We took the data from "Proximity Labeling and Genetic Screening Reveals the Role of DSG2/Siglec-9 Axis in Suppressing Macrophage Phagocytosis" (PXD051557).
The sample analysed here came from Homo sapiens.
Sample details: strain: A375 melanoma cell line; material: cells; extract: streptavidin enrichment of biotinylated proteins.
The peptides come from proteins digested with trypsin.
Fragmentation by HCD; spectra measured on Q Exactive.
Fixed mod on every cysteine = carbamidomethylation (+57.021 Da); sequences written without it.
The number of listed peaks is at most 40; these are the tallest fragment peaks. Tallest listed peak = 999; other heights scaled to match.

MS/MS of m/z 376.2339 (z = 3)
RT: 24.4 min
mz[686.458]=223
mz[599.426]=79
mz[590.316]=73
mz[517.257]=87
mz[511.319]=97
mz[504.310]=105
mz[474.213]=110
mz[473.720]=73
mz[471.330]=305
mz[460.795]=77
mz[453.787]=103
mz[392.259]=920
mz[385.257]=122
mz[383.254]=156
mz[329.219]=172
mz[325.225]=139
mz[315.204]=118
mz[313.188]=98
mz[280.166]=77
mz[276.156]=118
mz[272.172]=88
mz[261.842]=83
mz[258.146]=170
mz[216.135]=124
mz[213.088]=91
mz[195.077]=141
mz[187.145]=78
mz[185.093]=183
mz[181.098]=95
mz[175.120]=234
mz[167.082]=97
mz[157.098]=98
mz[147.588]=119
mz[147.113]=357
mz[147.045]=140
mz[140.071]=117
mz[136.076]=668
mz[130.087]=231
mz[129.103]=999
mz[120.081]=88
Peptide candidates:
  ETLPSKPVKK (99%)
PTMs: none
Theoretical neutral mass: 1125.6758 Da
Precursor mass error: +3.6 ppm
Bonds covered: 5 of 9
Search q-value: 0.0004
From protein: Cyclin-dependent kinase 12 (CDK12, Q9NYV4)
Observed mass: 1125.680 Da
Order not fixed by the main ion series: E1-L3, P7-K9
Labelled peaks:
| m/z | ion |
|---|---|
| 129.10 | y(1)-H2O+ |
| 392.26 | y(7)++ |
| 147.11 | y(1)+ |
| 471.33 | y(4)+ |
| 130.09 | y(1)-NH3+ |
| 686.46 | y(6)+ |
| 383.25 | y(7)-H2O++ |
| 325.23 | internal-KPV |
| 313.19 | internal-PSK |
| 213.09 | b(2)-H2O+ |
| 261.84 | y(7)+++ |
| 599.43 | y(5)+ |